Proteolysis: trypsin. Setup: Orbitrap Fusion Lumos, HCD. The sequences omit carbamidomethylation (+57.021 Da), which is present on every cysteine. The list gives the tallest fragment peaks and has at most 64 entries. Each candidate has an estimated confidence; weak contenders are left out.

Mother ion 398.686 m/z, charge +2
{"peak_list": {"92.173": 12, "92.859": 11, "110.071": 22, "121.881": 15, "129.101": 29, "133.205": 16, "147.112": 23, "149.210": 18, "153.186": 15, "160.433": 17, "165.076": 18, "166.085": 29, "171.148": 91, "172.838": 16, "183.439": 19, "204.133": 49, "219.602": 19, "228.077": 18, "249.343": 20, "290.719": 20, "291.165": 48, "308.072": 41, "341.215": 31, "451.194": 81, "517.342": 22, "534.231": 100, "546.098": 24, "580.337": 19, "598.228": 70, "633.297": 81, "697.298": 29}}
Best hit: VVM(ox)CSGK (confidence 99%)
Formula: C31H57N9O11S2; Monoisotopic mass: 795.3619 Da; Backbone bonds with an ion: 6 of 6; Measured neutral mass: 795.357 Da; Order not shown by the fragments: none
Fragment ions: y5-CH4SO+ (534.231), a2+ (171.148), y6-CH4SO+ (633.297), y4+ (451.194), y5+ (598.228), y2+ (204.133), y3+ (291.165), y6+ (697.298), y1-H2O+ (129.101), y1+ (147.112)